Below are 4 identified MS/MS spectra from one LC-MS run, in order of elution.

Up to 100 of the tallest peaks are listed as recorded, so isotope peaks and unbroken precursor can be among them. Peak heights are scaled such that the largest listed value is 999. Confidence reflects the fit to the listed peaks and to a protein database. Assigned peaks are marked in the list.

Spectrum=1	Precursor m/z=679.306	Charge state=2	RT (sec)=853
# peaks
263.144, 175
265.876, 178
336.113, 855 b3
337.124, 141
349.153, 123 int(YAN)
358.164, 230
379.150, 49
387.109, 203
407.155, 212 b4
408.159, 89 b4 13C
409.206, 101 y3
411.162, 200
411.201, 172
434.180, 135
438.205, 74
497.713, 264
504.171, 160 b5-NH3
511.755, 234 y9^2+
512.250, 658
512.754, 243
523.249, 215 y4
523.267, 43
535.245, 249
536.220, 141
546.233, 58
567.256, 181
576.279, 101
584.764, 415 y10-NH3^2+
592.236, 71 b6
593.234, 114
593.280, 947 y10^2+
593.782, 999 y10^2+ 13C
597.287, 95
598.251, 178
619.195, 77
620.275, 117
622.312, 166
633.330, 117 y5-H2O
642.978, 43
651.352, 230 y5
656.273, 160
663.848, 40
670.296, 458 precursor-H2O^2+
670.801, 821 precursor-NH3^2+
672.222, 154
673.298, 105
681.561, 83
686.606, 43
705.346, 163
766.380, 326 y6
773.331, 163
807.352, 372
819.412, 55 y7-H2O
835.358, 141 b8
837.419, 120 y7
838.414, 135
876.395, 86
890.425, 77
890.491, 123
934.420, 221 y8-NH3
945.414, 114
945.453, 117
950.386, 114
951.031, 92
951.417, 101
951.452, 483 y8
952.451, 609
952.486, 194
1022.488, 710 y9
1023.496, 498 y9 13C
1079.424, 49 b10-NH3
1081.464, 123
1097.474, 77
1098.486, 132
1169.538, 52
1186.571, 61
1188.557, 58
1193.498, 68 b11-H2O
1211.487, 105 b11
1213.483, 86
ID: GDYANADKNFDK - confident
Mods: none
Share of listed intensity explained: 53%
Observed mass: 1356.597 Da
Order taken from the database: G1-D2, F10-D11

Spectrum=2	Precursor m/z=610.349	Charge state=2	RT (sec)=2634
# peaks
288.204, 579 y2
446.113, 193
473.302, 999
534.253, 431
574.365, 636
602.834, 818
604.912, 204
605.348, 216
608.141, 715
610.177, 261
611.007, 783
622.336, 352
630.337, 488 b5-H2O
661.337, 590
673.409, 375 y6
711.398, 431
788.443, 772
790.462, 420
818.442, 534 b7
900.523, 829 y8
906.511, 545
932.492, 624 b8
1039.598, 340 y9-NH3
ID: YRLNTGLNLR - probable
Mods: none
Share of listed intensity explained: 31%
Observed mass: 1218.683 Da
Order taken from the database: Y1-R2, L3-N4, T5-L7, L9-R10

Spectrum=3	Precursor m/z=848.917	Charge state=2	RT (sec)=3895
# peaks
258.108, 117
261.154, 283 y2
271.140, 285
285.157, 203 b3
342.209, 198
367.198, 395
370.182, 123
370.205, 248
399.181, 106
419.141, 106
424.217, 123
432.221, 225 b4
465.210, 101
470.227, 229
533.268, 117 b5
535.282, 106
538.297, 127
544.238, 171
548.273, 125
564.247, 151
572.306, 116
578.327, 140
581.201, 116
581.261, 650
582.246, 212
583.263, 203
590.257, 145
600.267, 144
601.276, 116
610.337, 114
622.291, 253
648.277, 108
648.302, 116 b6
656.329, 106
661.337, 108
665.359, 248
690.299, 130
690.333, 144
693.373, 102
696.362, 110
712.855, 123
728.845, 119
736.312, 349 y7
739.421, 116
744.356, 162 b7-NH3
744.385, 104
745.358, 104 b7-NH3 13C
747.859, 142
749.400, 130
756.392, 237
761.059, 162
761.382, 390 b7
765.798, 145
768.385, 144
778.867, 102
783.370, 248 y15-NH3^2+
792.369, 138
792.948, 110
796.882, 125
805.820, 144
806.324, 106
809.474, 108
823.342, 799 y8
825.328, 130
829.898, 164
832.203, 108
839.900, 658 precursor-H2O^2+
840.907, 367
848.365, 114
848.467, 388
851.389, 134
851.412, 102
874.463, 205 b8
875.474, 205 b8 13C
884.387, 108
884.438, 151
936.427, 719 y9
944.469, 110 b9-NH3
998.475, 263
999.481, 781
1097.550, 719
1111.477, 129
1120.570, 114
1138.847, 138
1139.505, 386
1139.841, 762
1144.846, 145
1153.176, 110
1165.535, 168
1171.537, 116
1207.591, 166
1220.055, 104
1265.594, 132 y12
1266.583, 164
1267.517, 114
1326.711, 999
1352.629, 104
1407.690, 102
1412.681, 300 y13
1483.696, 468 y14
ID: NVAFTDILSDGSSENK - probable
Mods: none
Share of listed intensity explained: 27%
Observed mass: 1695.819 Da
Order taken from the database: N1-V2, D10-E14, N15-K16

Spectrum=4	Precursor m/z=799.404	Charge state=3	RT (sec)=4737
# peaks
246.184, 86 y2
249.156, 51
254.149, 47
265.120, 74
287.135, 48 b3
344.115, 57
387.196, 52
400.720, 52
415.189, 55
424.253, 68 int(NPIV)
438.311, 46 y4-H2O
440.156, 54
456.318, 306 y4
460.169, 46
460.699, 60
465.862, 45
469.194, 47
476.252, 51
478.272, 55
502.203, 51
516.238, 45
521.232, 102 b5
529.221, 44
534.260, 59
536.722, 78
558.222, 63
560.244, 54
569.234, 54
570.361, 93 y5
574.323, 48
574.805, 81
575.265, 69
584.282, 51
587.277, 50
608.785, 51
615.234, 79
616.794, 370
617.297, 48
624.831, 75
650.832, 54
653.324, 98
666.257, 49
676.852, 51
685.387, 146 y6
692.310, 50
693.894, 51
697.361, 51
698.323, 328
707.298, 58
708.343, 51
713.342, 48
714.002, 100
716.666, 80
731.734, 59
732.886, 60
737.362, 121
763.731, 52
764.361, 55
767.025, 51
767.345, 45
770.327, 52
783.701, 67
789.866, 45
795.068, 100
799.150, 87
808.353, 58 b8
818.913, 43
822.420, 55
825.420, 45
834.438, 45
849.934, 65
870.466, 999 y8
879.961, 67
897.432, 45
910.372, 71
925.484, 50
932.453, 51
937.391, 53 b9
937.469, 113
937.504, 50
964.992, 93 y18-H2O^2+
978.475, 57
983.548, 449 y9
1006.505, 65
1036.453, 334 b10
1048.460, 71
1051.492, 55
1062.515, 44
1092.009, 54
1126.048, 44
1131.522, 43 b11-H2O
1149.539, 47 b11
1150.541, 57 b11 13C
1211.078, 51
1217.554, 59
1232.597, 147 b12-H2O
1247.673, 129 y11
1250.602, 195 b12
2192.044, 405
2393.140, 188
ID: TGQYATGEEVLTYLANDNPIVK - confident
Mods: none
Share of listed intensity explained: 38%
Observed mass: 2395.190 Da
Order taken from the database: T1-Q3, Y4-A5, T6-E8, A15-N16, P19-I20, V21-K22

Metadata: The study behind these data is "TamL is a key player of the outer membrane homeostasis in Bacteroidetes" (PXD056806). The biological source of the sample is Flavobacterium johnsoniae. Experimental condition: medium: CYE medium. The proteins were cleaved with trypsin. Tandem mass spectra were obtained on timsTOF Pro.